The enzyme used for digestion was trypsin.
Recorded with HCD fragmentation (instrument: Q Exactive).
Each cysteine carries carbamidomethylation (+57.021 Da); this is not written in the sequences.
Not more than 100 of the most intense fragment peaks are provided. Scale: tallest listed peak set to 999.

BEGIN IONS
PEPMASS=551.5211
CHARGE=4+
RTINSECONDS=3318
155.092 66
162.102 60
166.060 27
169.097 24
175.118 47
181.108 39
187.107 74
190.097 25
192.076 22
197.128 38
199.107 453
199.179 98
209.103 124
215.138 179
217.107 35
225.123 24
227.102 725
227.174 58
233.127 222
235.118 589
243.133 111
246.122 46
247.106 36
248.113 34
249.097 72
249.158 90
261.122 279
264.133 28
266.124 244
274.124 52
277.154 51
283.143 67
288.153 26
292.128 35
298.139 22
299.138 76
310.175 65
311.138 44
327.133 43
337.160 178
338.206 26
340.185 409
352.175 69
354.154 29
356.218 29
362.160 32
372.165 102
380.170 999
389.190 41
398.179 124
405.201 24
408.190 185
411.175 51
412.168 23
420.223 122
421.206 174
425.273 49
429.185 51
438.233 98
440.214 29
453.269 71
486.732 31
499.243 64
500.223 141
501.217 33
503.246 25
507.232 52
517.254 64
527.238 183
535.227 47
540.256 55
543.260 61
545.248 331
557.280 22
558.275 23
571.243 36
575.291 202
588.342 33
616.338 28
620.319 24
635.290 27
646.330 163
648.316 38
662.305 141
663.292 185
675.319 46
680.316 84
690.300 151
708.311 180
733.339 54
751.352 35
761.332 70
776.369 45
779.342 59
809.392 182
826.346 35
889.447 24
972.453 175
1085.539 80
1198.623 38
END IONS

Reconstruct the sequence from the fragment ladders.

The precursor ion (m/z 551.5211, charge 4+) has a neutral mass of 2202.055 Da.

y-ion ladder, read starting at the C-terminus, from H2O plus a proton (19.018):
y2 310.175: +291.157 = tentatively K + Y, order unknown
y3 438.233: +128.058 = Q
y4 575.291: +137.058 = H
y5 646.330: +71.039 = A
y6 809.392: +163.062 = Y
y7 972.453: +163.061 = Y
y8 1085.539: +113.086 = L/I
y9 1198.623: +113.084 = L/I
Step from the final y ion to the whole peptide (MH+): 1004.44 = unidentified residues

b ions: N-terminus first, starting mass one proton (1.007):
b2 235.118: +234.111 = tentatively A + Y, or F + S, or H + P, order unknown
b3 398.179: +163.061 = Y
b4 545.248: +147.069 = F
b5 708.311: +163.063 = Y
b6 779.342: +71.031 = A

Given the precursor mass, the b ion at 779.342 and the y ion at 1198.623 break bonds that are 226.10 apart: tentatively E + P, order unknown

Result: {234.111}YFYA{226.10}LLYYAHQ{291.157}, incomplete where a mass is shown. L stands for leucine or isoleucine, which have the same mass.

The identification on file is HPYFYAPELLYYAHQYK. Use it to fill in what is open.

Gap 234.111 -> HP (234.112)
Gap 226.10 -> PE (226.095)
Gap 291.157 -> YK (291.158)
Whole peptide: calculated 2202.057 Da, measured 2202.055.

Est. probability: 99%
Annotated peaks: b2-H2O 217.107, b2 235.118, y4(2+) 288.153, internal APE 298.139, y2 310.175, internal AHQ 337.160, internal ELL-H2O 338.206, internal PEL 340.185, internal ELL 356.218, internal YAH 372.165, b3-H2O 380.170, b3 398.179, y6(2+) 405.201, internal PYF 408.190, y3-H2O 420.223, y3-NH3 421.206, internal HQY 429.185, y3 438.233, internal LYY 440.214, internal PELL 453.269, y7(2+) 486.732, internal YAHQ 500.223, a4 517.254, b4-H2O 527.238, internal YYAH 535.227, b4 545.248, y4-H2O 557.280, y4 575.291, y5 646.330, a5 680.316, b5-H2O 690.300, b5 708.311, a6 751.352, b6-H2O 761.332, b6 779.342, y6 809.392, y7 972.453, y8 1085.539, y9 1198.623